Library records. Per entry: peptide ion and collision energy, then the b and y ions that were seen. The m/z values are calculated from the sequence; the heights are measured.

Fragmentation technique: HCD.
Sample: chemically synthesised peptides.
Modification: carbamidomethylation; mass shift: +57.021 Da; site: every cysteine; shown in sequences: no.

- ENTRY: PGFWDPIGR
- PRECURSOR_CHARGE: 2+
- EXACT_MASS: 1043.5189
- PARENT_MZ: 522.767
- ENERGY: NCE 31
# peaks
155.08; 59% b_2
175.12; 12% y_1
221.64; 1% y_4^2
232.14; 3% y_2
279.16; 1% y_5^2
302.15; 22% b_3
345.22; 1% y_3
372.20; 2% y_6^2
442.28; 100% y_4
445.73; 1% y_7^2
488.23; 4% b_4
557.30; 19% y_5
603.26; 13% b_5
700.31; 1% b_6
743.38; 25% y_6
813.39; 1% b_7
870.41; 1% b_8
890.45; 17% y_7
947.47; 42% y_8

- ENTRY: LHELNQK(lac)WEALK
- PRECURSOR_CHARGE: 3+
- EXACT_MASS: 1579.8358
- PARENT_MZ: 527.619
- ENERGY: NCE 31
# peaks
147.11; 81% y_1
166.12; 2% y_3^2
247.14; 14% b_4^2
251.15; 38% b_2
260.20; 21% y_2
304.16; 14% b_5^2
323.68; 2% y_5^2
331.23; 29% y_3
380.19; 31% b_3
423.74; 4% y_6^2
460.28; 16% y_4
468.25; 23% b_7^2
487.77; 6% y_7^2
493.28; 23% b_4
601.33; 6% y_9^2
607.32; 18% b_5
646.36; 100% y_5
734.38; 4% y_11^2
735.38; 45% b_6
846.47; 17% y_6
935.49; 6% b_7
1121.57; 2% b_8

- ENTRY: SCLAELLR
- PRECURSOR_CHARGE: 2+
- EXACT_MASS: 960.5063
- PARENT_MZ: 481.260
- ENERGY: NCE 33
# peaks
175.12; 20% y_1
248.07; 43% b_2
288.20; 6% y_2
361.15; 6% b_3
401.29; 16% y_3
530.33; 20% y_4
601.37; 83% y_5
714.45; 100% y_6
874.48; 2% y_7

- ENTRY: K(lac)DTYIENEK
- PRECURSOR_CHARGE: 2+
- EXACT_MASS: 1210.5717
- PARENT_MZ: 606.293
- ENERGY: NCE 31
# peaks
147.11; 57% y_1
276.16; 16% y_2
316.15; 100% b_2
316.67; 1% y_5^2
347.18; 1% b_5^2
390.20; 39% y_3
398.20; 1% y_6^2
411.70; 3% b_6^2
417.20; 56% b_3
519.24; 58% y_4
580.26; 17% b_4
632.33; 87% y_5
795.39; 54% y_6
822.39; 4% b_6
896.44; 95% y_7
936.43; 3% b_7
1011.46; 73% y_8

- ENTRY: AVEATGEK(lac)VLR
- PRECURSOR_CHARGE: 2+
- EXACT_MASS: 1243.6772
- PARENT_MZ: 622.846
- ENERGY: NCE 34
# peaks
171.11; 72% b_2
175.12; 38% y_1
288.20; 22% y_2
300.16; 35% b_3
358.72; 1% y_5^2
371.19; 7% b_4
387.23; 3% y_6^2
387.27; 18% y_3
437.75; 12% y_7^2
472.24; 2% b_5
587.39; 32% y_4
716.43; 18% y_5
773.45; 82% y_6
874.50; 89% y_7
945.54; 86% y_8
1074.58; 100% y_9

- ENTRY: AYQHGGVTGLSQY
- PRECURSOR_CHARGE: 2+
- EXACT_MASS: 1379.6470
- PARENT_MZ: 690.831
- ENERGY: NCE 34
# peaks
182.08; 28% y_1
235.11; 7% b_2
310.14; 16% y_2
363.17; 4% b_3
397.17; 11% y_3
407.70; 4% b_8^2
436.21; 16% b_9^2
492.75; 5% b_10^2
500.23; 24% b_4
510.26; 2% y_4
536.26; 7% b_11^2
557.25; 18% b_5
614.27; 25% b_6
668.33; 3% y_6
713.34; 64% b_7
814.38; 23% b_8
871.41; 100% b_9
984.49; 67% b_10
1018.50; 2% y_10
1071.52; 24% b_11
1199.58; 10% b_12

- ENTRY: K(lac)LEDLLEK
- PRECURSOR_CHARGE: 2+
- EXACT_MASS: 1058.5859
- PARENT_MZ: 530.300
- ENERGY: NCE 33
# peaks
147.11; 34% y_1
276.16; 23% y_2
314.21; 21% b_2
389.24; 16% y_3
443.25; 17% b_3
502.32; 20% y_4
558.28; 13% b_4
617.35; 17% y_5
671.36; 8% b_5
746.39; 100% y_6
784.45; 2% b_6
859.48; 54% y_7